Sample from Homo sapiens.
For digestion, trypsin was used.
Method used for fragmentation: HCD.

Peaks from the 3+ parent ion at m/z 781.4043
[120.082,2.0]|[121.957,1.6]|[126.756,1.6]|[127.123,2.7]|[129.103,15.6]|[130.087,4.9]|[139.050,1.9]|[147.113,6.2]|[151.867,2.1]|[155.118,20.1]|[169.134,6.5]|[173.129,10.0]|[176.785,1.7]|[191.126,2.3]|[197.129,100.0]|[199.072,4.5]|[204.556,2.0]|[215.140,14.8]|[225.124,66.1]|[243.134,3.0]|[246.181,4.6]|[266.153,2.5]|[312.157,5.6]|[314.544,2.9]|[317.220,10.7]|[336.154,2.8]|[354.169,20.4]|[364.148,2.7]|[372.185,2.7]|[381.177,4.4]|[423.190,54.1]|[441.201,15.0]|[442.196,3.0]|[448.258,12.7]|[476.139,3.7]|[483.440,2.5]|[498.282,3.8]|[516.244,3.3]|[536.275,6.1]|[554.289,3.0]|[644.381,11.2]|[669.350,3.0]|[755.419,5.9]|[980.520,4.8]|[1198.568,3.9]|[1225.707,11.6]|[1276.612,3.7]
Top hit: [Acetyl]-SLESLADGGSASPIKDQPVMAVK
Certainty: good
Theoretical neutral mass: 2341.1835 Da | Bonds covered: 7 of 22 | Protein: Fanconi anemia group E protein (FANCE, Q9HB96) | Protein positions: 238-260 | Taxon: Homo sapiens | Neutral mass: 2341.191 Da
Matched peaks:
129.103 → y1-H2O
130.087 → y1-NH3
147.113 → y1
215.140 → a2
225.124 → b2-H2O
243.134 → b2
246.181 → y2
317.220 → y3
354.169 → b3-H2O
372.185 → int(KDQ)
441.201 → b4-H2O
448.258 → y4
554.289 → b5-H2O
644.381 → y6
755.419 → y7-NH3
1225.707 → y11